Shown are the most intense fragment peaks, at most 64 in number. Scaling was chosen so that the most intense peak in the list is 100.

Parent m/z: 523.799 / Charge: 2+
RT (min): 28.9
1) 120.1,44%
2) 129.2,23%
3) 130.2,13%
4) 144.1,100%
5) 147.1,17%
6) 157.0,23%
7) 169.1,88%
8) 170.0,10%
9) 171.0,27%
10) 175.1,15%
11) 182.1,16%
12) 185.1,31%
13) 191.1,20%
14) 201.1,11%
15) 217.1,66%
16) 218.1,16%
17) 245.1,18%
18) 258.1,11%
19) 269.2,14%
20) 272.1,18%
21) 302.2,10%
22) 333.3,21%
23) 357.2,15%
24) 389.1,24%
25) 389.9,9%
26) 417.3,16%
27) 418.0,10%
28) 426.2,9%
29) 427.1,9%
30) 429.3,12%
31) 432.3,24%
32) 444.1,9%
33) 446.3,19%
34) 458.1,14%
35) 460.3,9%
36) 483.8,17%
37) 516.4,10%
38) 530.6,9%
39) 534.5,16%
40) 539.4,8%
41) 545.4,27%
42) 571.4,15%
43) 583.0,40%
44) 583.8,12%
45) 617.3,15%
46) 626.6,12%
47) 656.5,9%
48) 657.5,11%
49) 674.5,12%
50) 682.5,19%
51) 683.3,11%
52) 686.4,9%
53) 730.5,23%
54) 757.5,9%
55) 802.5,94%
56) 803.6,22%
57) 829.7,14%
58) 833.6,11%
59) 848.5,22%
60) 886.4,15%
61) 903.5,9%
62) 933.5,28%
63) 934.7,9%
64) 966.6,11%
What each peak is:
y1	147.1
y3	333.3
y4	446.3
y5	545.4
y6	674.5
y8	802.5
y9	933.5
b2	245.1
b3	302.2
y4-NH3	429.3
a2	217.1
y8 M+1	803.6
y9 M+1	934.7
Proposed peptides:
* LMGAEVISVK [99%]
PTMs: none
Formula: C46H83N11O14S
Backbone bonds with an ion: 8 of 9
From protein: Tryptophan synthase beta chain (trpB, Q44685)
Neutral mass: 1045.583 Da
Order not fixed by the main ion series: S8-V9

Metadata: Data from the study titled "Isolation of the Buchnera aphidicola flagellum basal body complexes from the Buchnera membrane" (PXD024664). Organism of origin: Buchnera aphidicola str. APS (Acyrthosiphon pisum). Buchnera cells isolated from pea aphids, lysed (lysozyme, EDTA, Triton, DNase), pH 10, 5000g spins, 30,000g pellet in TET buffer; SDS-PAGE bands excised; C18 nanoLC-MS/MS on Orbitrap Fusion, HCD; SEQUEST/Proteome Discoverer. Sample conditions: strain: APS (symbiont of Acyrthosiphon pisum); material: Buchnera cells isolated from pea aphids; host: Acyrthosiphon pisum line LSR1, 4th instar. Cleaved with trypsin. The instrument used was Orbitrap Fusion. Fragment tolerance: 0.5 m/z.